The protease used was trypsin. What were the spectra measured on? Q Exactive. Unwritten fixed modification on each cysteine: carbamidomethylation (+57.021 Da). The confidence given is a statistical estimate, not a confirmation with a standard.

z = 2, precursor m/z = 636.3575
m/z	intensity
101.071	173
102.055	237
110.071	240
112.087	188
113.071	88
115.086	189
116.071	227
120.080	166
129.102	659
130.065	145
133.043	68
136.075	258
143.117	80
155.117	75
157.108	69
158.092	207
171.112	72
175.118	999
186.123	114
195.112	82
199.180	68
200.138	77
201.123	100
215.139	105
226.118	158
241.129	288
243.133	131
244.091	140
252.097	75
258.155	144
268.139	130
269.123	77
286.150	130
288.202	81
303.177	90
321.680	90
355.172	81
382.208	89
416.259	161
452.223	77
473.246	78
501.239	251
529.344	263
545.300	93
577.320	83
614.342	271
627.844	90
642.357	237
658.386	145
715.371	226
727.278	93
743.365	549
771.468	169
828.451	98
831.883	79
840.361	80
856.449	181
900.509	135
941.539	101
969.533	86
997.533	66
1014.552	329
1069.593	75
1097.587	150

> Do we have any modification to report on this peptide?
No modification to report.

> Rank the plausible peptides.
1) TRNELEILQR - 0.99

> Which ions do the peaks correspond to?
imm Q = 101.071 | imm E = 102.055 | imm R-NH3 = 112.087 | y1-H2O = 157.108 | y1-NH3 = 158.092 | y1 = 175.118 | internal EL-CO = 215.139 | b2-NH3 = 241.129 | internal EL = 243.133 | internal NE = 244.091 | b2 = 258.155 | y2-NH3 = 286.150 | y2 = 303.177 | b3-NH3 = 355.172 | y3 = 416.259 | a4 = 473.246 | b4 = 501.239 | y4 = 529.344 | y9-NH3++ = 577.320 | precursor-NH3++ = 627.844 | y5 = 658.386 | a6 = 715.371 | b6 = 743.365 | y6 = 771.468 | a7 = 828.451 | b7 = 856.449 | y7 = 900.509 | a8 = 941.539 | b8 = 969.533 | y8-NH3 = 997.533 | y8 = 1014.552 | a9 = 1069.593 | b9 = 1097.587

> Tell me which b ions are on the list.
b2, b4, b6, b7, b8 and b9.

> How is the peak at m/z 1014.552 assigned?
The ion observed at m/z 1014.552 is y8. It represents the last 8 residues (NELEILQR), charge 1+.

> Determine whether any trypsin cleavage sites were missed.
1: after R2.

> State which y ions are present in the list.
y1, y2, y3, y4, y5, y6, y7 and y8.